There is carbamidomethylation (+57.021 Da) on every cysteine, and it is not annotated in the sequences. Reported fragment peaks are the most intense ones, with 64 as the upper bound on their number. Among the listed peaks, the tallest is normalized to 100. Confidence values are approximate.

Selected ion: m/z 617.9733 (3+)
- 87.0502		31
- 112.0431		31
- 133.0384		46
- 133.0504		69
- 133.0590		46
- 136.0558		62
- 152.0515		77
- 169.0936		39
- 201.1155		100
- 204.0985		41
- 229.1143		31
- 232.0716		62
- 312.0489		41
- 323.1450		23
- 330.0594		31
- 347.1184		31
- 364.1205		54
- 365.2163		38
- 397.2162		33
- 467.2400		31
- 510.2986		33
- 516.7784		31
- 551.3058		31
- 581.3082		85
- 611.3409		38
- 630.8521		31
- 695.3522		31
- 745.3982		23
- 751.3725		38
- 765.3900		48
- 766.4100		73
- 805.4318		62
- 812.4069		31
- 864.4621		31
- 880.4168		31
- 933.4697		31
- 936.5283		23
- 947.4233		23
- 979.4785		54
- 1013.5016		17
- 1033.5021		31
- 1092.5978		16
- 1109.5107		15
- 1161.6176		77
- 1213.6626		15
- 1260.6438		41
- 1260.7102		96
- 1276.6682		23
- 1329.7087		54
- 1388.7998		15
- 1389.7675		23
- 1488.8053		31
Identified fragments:
133.0590 → y1
204.0985 → y2
812.4069 → y15++
229.1143 → b2
510.2986 → b5
611.3409 → b6
581.3082 → b11++
1260.6438 → b12
695.3522 → b13++
First choice: DLPAITLDGHQVEVCAN
Assignment confidence: firm
Other candidates: nothing close
Mods: only the fixed ones; Formula: C78H126N22O28S; Calculated monoisotopic mass: 1850.8833 Da; Precursor error: +8.0 ppm; Matched intensity: 18%; Cleavages seen: 8 of 16; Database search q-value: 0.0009; Measured neutral mass: 1850.898 Da; Order taken from the database: D1-L2, P3-I5, L7-Q11, V14-C15

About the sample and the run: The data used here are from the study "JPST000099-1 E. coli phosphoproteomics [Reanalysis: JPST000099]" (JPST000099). Source species: Escherichia coli. Conditions of this sample: extract: phosphopeptide enrichment. Proteolytic enzyme: trypsin. MS instrument: TripleTOF 5600.